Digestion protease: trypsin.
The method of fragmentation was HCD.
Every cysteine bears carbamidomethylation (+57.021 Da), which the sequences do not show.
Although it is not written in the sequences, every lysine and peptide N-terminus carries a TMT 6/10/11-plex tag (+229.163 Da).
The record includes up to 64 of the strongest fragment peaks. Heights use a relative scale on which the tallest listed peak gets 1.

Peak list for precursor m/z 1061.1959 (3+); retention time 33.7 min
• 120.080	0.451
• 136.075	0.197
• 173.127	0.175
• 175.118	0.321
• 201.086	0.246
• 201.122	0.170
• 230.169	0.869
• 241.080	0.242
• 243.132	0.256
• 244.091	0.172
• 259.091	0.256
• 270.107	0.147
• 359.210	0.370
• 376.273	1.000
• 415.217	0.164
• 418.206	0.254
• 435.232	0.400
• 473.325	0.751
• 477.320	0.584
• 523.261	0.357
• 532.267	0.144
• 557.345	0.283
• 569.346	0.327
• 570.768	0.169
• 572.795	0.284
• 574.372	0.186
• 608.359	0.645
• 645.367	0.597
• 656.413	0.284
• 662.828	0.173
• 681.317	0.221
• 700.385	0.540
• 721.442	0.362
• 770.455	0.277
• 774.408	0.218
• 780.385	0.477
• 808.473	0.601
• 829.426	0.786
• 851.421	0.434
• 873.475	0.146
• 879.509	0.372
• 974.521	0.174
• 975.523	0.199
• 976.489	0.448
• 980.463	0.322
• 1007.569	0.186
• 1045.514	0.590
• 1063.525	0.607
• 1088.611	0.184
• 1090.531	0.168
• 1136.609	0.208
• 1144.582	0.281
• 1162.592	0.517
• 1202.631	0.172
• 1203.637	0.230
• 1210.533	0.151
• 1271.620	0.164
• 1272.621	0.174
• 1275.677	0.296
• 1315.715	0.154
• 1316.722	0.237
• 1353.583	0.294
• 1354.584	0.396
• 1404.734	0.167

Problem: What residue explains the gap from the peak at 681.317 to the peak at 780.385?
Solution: The two peaks differ by 99.068; this matches valine (V), residue mass 99.068.

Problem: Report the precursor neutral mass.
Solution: It is 3180.566 Da, since (m/z − 1.00728) × 3 gives that value.

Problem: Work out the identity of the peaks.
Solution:
175.118 → y1 +R
435.232 → y3 +PY
645.367 → y5 +PI
774.408 → y6 +E
873.475 → y7 +V
974.521 → y8 +T
1202.631 → y10 +DL
1315.715 → y11 +L
681.317 → b3 +YQC
780.385 → b4 +V
851.421 → b5 +A
980.463 → b6 +E
1353.583 → b10
418.206 → y3-NH3
136.075 → imm Y
230.169 → cleaved tag
975.523 → y8 iso1
1203.637 → y10 iso1
1316.722 → y11 iso1
1354.584 → b10 iso1

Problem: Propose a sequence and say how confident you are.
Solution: YQCVAENDSGIAESILDLTVEPIPYR (confidence 0.99)

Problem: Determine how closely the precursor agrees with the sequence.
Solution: Expected m/z 1061.2023; deviation -6.1 ppm.

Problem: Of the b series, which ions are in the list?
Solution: b3, b4, b5, b6 and b10.

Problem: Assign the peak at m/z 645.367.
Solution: Identity of m/z 645.367: y5 - the last 5 residues (PIPYR), charge 1+.